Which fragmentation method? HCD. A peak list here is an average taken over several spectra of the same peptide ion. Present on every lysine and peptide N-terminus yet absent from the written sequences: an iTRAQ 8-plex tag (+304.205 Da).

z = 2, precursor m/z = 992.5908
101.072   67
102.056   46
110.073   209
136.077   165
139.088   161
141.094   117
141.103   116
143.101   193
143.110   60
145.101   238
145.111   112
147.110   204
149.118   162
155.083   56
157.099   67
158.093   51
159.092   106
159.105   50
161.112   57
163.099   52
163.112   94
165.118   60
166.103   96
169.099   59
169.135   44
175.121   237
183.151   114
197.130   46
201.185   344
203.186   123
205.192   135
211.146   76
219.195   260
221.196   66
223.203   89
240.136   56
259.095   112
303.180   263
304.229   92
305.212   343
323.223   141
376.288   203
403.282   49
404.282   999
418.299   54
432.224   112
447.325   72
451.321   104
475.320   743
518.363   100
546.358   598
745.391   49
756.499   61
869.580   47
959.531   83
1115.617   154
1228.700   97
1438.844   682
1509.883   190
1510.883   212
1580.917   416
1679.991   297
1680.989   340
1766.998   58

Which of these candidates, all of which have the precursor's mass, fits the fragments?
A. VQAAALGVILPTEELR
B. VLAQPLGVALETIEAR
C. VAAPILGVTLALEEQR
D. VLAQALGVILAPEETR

The answer is VAAPILGVTLALEEQR, option C. Tally of matched b and y ions: 4 for A, 3 for B, 15 for C and 3 for D.

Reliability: 99%
Marked peaks: [(175.121, "y1"), (303.180, "y2"), (432.224, "y3"), (745.391, "y6"), (959.531, "y8"), (1115.617, "y10"), (1228.700, "y11"), (1438.844, "y13"), (1509.883, "y14"), (1580.917, "y15"), (404.282, "b1"), (475.320, "b2"), (546.358, "b3"), (756.499, "b5"), (869.580, "b6"), (158.093, "y1-17"), (376.288, "a1"), (447.325, "a2"), (518.363, "a3"), (141.103, "internal AP-28"), (157.099, "internal GV"), (169.099, "internal AP"), (183.151, "internal PI-28"), (211.146, "internal PI"), (240.136, "internal AAP"), (259.095, "internal EE"), (101.072, "Imm-Q"), (102.056, "Imm-E"), (305.212, "whole tag"), (1510.883, "y14 isotope")]